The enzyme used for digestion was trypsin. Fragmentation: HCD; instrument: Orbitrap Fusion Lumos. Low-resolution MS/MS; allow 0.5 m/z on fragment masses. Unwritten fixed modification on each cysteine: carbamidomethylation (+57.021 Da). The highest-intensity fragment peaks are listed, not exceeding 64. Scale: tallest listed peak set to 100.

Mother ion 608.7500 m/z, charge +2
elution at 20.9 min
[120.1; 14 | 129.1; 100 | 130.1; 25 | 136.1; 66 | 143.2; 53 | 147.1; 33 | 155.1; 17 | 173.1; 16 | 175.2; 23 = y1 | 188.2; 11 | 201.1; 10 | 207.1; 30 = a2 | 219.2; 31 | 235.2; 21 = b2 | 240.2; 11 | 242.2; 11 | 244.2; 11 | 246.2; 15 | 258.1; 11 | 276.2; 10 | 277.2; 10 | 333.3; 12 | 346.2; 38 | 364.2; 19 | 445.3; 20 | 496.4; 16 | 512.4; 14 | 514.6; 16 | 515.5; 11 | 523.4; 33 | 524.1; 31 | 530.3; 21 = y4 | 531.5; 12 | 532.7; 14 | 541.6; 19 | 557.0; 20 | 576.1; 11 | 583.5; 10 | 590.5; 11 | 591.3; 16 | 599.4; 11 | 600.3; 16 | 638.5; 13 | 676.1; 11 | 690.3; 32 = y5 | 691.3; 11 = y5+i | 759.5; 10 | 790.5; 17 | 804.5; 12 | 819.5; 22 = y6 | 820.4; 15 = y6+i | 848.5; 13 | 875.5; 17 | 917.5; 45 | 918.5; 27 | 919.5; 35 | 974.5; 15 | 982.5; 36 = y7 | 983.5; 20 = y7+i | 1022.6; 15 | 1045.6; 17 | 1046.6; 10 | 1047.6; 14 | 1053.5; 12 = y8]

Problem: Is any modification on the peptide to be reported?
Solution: Negative.

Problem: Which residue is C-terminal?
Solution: It is arginine (R).

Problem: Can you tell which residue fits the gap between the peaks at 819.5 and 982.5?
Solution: The residue matching the gap of 163.0 is tyrosine (Y), residue mass 163.1.

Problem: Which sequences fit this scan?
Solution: YAYECPEER
Probability: 99%

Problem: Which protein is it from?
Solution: Protein DD3-3 (A0A913YGJ4), residues 172 to 180; it is shared, with other genes numbering 1.

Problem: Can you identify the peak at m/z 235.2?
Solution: m/z 235.2 is assigned as b2, that is, the first 2 residues (YA), charge 1+.